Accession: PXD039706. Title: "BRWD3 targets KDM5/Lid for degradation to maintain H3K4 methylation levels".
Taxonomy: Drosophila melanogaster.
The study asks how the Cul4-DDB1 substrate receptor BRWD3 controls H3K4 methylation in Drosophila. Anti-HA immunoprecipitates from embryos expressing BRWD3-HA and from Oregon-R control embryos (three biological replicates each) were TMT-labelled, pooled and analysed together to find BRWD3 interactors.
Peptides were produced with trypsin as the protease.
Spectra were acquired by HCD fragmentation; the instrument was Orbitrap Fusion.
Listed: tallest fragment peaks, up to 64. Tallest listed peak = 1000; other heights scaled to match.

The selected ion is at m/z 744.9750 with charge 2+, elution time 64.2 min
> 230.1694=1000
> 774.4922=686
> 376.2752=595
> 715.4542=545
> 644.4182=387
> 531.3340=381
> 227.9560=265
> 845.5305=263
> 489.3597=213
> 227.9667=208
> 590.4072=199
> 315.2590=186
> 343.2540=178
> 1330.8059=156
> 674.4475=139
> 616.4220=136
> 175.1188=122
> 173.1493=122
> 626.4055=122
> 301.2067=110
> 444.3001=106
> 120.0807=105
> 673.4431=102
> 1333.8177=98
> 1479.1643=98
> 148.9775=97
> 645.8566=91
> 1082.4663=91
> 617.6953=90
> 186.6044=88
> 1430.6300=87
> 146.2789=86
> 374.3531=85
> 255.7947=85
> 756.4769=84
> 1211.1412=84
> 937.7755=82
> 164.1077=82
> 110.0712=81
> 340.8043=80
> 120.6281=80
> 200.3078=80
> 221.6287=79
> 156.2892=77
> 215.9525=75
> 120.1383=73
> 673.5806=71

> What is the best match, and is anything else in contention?
(tmt)-ITSLAPSTIK(tmt) (high)

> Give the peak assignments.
{"230.1694": "tag ion", "315.2590": "a1", "343.2540": "b1", "376.2752": "y1", "444.3001": "b2", "489.3597": "y2", "531.3340": "b3", "590.4072": "y3", "616.4220": "a4", "626.4055": "b4-H2O", "644.4182": "b4", "715.4542": "b5", "756.4769": "y5-H2O", "774.4922": "y5", "845.5305": "y6"}

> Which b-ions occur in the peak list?
b1, b2, b3, b4 and b5.

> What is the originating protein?
Actin-57B (Act57B, P53501), residues 318 to 327; it is shared, with other genes numbering 2.